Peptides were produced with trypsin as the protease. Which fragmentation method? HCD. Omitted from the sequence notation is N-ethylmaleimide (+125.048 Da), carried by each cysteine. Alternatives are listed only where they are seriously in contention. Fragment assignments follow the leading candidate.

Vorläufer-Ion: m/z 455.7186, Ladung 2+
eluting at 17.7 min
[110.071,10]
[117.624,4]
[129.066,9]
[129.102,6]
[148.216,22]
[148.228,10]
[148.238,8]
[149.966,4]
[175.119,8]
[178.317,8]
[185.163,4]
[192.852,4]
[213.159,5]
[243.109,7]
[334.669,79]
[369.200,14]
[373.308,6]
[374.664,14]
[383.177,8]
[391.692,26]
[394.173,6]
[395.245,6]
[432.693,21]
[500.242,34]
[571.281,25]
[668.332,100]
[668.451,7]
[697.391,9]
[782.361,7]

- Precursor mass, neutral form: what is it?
  909.423 Da = 2 × (m/z − 1.00728).

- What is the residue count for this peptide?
  It contains 9 residues.

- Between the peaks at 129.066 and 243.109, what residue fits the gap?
  With a residue mass of 114.043, asparagine (N) matches the gap of 114.043.

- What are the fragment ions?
  y(1) +R = 175.119 | y(3) +HG = 369.200 | y(4) +M = 500.242 | y(5) +A = 571.281 | y(6) +P = 668.332 | y(6) 2+ = 334.669 | y(7) 2+ +N = 391.692 | b(2) +GA = 129.066 | b(3) +N = 243.109 | y(7)-NH3 2+ = 383.177 | b(5)-NH3 = 394.173 | immonium H = 110.071

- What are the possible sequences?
  #1 GANPAMHGR (0.99)